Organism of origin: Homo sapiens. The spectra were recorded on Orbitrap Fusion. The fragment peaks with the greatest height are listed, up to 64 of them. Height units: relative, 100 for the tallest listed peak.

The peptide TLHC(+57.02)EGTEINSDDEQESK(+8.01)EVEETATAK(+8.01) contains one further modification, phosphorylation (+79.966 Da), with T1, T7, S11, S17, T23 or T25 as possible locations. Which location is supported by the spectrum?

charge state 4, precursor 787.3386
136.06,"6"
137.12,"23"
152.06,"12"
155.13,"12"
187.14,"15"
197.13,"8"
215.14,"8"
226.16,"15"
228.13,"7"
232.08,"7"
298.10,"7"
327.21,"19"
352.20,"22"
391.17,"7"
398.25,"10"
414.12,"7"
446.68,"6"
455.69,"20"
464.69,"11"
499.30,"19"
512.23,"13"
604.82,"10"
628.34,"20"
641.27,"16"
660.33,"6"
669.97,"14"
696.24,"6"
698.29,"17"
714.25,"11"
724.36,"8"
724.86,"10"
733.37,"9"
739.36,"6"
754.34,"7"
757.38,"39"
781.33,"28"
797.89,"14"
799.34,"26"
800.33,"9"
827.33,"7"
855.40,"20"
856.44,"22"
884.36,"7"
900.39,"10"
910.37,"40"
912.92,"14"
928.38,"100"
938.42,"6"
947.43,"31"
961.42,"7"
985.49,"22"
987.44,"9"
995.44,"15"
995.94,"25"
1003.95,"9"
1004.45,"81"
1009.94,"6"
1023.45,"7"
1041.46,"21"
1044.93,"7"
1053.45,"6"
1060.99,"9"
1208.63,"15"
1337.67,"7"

It is S11, and not T7, that fits b7+ at 799.34, b8+ at 928.38 and b9+ at 1041.46. Take y14++ at 797.89, y15++ at 855.40 and y11+ at 1208.63: this evidence fits S11 and not S17. Looking at b3+ at 352.20, b7+ at 799.34 and b8+ at 928.38, the match is with S11, not with T1. With the modification at S11, the peptide reads TLHC(+57.02)EGTEINS(+79.97)DDEQESK(+8.01)EVEETATAK(+8.01).

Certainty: near certain, 99%
Annotated peaks:
137.12	y1-H2O+
155.13	y1+
187.14	a2+
197.13	b2-H2O+
215.14	b2+
226.16	y2+
228.13	int. IN
298.10	int. HC(+57.02)
327.21	y3+
352.20	b3+
391.17	b7-H2O++
398.25	y4+
455.69	b8-H2O++
464.69	b8++
499.30	y5+
512.23	b4+
604.82	y11++
628.34	y6+
641.27	b5+
660.33	y12-H2O++
698.29	b6+
724.36	y13-H2O++
724.86	y13-NH3++
733.37	y13++
739.36	y7-H2O+
757.38	y7+
781.33	b7-H2O+
797.89	y14++
799.34	b7+
800.33	b7+ isotope
855.40	y15++
900.39	a8+
910.37	b8-H2O+
912.92	y16++
928.38	b8+
947.43	y17-H3PO4++
985.49	y9+
1004.45	y18-H3PO4++
1023.45	b9-H2O+
1041.46	b9+
1044.93	y18-NH3++
1053.45	y18++
1060.99	y19-H3PO4++
1208.63	y11+
1337.67	y12+